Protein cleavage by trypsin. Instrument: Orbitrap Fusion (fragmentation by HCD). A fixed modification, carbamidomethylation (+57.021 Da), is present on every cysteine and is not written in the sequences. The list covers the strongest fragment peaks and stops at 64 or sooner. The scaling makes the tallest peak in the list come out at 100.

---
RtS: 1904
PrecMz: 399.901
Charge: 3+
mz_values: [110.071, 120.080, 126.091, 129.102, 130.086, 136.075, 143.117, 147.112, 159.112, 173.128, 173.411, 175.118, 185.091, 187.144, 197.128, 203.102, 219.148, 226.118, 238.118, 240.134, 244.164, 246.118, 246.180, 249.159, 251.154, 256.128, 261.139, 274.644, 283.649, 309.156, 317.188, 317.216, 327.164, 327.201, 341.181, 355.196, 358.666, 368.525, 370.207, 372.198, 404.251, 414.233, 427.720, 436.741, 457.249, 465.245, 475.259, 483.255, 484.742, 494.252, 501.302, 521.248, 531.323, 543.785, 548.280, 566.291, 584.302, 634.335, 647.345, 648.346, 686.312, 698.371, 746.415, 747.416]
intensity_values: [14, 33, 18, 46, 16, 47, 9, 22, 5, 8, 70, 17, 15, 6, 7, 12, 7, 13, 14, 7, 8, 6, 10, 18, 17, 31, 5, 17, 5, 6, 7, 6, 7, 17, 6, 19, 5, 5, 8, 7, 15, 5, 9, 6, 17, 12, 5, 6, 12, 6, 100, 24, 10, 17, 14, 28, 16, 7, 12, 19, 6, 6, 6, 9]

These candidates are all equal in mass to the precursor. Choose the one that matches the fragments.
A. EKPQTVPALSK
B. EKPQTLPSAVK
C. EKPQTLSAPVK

EKPQTLPSAVK, choice B. Matched b and y ions by option: 4 for A, 10 for B and 7 for C.

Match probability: 99%
Peak identities: y1-H2O+ 129.10, y1-NH3+ 130.09, y1+ 147.11, y3++ 159.11, int. PSA-H2O 238.12, b2-H2O+ 240.13, y2+ 246.18, y5++ 251.15, int. PSA 256.13, b5-H2O++ 283.65, int. PQT-H2O 309.16, y3+ 317.22, int. PQT 327.16, a3+ 327.20, b3+ 355.20, y4+ 404.25, b4-H2O+ 465.25, b4+ 483.26, y5+ 501.30, b5-H2O+ 566.29, b5+ 584.30